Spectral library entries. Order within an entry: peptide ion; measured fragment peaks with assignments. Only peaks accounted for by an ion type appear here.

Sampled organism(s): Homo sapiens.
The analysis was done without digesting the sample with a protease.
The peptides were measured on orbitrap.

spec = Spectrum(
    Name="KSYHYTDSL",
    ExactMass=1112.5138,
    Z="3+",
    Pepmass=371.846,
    MZ=np.array([84.081,86.097,88.040,110.072,132.103,136.076,201.124,301.130,370.154,388.162,390.689,439.195,439.692,499.235,516.259,679.319,762.363,895.392,964.416]),
    relInt=np.array([59,100,3,15,19,53,5,8,3,8,7,4,7,5,11,3,6,18,5]),
    ion=["immonium K-NH3","immonium L/I","immonium D","immonium H","y1","immonium Y","y2-H2O","internal YH","internal SYH-H2O","internal SYH","b6++","b7-H2O++","b7-NH3++","b4-NH3","b4","b5","b6-H2O","b7","b8-H2O"]
)
Estimated probability: 99%

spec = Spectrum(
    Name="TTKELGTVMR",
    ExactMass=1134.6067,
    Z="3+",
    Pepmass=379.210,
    MZ=np.array([84.045,84.081,86.097,175.121,306.160,313.186,405.227,460.238,506.276,545.286,563.297,658.368,676.382,787.415,805.429,915.505,933.516]),
    relInt=np.array([34,40,61,65,100,14,81,15,36,31,38,23,30,45,43,23,23]),
    ion=["immonium E-H2O","immonium K-NH3","immonium L/I","y1","y2","b3-H2O","y3","b4","y4","y5-H2O","y5","y6-H2O","y6","y7-H2O","y7","y8-H2O","y8"]
)
Estimated probability: 99%